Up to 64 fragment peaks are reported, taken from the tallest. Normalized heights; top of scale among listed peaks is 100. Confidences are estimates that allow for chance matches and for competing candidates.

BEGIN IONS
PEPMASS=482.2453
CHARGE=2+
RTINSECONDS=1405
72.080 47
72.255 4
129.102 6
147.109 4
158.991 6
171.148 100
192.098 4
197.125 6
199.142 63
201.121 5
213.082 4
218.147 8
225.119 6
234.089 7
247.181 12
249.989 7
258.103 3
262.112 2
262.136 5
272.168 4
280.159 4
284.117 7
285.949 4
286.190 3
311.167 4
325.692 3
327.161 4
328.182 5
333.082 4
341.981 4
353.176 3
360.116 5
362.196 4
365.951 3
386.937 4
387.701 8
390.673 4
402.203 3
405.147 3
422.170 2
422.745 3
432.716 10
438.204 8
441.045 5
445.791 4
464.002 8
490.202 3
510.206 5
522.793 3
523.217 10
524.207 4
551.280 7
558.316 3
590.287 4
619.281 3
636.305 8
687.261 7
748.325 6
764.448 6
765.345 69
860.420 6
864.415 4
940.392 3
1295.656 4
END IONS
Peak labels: imm. V = 72.080; y1-H2O = 129.102; a2 = 171.148; b2 = 199.142; y4(2+) = 262.112; y2 = 262.136; b3 = 328.182; y3-NH3 = 405.147; y3 = 422.170; y7(2+) = 432.716; y4 = 523.217; y5-NH3 = 619.281; y5 = 636.305; y6-NH3 = 748.325; y6 = 765.345; y7 = 864.415
Best candidate: VVELTC[Carbamidomethyl]DK (0.99)
Mods: carbamidomethylation on C6
Calculated mass: 962.4743 Da
Mass error: +1.8 ppm
Backbone bonds with an ion: 6 of 7
Order not fixed by the main ion series: D7-K8

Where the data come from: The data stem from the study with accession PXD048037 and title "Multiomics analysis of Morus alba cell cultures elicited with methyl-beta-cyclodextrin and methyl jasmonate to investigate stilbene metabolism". The sample is from Morus alba. Conditions of this sample: material: suspension culture cells; extract: total protein, phenol extraction, tryptic digest. enzyme=trypsin. For these measurements the instrument was 6550 iFunnel Q-TOF LC/MS and fragmentation was done by CID.